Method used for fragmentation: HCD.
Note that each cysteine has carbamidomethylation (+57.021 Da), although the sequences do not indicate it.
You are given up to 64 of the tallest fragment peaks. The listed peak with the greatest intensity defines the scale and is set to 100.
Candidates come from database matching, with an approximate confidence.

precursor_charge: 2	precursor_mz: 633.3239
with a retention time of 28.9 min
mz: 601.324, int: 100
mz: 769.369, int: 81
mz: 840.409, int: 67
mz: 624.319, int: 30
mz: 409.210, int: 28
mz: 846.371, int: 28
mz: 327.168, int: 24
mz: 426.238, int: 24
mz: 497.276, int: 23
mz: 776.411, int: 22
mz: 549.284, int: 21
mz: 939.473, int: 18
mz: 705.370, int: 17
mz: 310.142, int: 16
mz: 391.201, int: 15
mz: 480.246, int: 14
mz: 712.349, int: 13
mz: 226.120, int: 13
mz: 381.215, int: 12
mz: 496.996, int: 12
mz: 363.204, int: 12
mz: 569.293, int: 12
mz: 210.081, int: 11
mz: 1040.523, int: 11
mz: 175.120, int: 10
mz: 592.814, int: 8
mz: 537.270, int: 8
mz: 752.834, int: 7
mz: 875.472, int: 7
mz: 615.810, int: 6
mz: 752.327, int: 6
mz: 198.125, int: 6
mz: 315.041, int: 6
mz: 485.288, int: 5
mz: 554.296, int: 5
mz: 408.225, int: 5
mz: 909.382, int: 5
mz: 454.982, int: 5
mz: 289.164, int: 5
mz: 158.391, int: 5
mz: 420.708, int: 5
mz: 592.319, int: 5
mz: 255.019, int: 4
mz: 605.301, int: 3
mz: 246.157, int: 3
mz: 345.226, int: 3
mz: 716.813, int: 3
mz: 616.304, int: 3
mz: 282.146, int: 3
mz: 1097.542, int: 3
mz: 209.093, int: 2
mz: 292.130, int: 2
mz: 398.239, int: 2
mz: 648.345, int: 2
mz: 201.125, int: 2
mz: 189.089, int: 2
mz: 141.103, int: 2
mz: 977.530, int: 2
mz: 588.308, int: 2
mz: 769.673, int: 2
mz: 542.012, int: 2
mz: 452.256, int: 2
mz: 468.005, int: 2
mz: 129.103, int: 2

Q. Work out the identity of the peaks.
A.
712.35 → y6
769.37 → y7 +G
840.41 → y8 +A
420.71 → y8(2+)
939.47 → y9 +V
1040.52 → y10 +T
569.29 → y11(2+) +P
226.12 → b2 +QP
327.17 → b3 +T
426.24 → b4 +V
497.28 → b5 +A
554.30 → b6 +G
129.10 → y1-18
209.09 → b2-17
310.14 → b3-17
408.23 → b4-18
409.21 → b4-17
480.25 → b5-17
537.27 → b6-17
198.13 → a2
398.24 → a4
624.32 → precursor-18(2+)
189.09 → internal-ST
201.13 → internal-TV

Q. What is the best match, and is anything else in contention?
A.
1) QPTVAGSTN(+0.98)YVK, probable

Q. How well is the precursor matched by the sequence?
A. The calculated value is m/z 633.3222, and the resulting error is +2.6 ppm.

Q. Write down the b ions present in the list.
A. b2, b3, b4, b5 and b6.

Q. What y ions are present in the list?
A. y6, y7, y8, y9, y10 and y11.